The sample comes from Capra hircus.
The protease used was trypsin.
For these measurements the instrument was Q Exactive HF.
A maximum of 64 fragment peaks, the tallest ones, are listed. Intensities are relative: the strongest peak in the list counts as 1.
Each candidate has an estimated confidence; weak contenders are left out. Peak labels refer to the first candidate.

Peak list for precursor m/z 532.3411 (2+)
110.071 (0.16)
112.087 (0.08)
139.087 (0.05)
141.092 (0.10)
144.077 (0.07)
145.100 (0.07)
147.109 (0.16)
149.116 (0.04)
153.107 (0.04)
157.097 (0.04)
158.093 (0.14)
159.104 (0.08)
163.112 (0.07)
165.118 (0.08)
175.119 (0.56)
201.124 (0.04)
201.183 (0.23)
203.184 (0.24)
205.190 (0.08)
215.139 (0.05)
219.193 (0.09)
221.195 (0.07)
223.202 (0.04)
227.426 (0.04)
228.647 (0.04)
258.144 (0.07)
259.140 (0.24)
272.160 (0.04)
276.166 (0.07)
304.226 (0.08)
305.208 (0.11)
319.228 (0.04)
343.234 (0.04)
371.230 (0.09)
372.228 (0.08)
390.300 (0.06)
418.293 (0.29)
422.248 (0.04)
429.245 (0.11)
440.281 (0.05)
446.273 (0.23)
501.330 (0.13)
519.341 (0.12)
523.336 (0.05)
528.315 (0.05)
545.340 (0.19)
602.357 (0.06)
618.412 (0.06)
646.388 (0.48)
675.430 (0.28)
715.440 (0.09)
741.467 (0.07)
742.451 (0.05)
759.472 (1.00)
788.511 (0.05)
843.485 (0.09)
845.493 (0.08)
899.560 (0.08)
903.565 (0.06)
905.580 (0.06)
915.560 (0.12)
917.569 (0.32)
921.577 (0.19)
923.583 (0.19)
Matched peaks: 112.09 imm R-NH3, 158.09 y_1-NH3, 175.12 y_1, 258.14 internal TVG, 259.14 y_2-NH3, 272.16 internal GLT, 276.17 y_2, 371.23 internal TVGL, 372.23 y_3-NH3, 390.30 a_1, 418.29 b_1, 429.25 y_4-NH3, 446.27 y_4, 501.33 b_2-H2O, 519.34 b_2, 523.34 p-H2O++, 528.32 y_5-NH3, 545.34 y_5, 618.41 b_3, 646.39 y_6, 675.43 b_4, 788.51 b_5
Suggested sequence: [iTRAQ8plex]-LTVGLTR
Est. probability: 99%
Close rivals: none
Calculated monoisotopic mass: 1062.6704 Da | Precursor mass error: -2.6 ppm | Explained intensity: 43% | Species: Capra hircus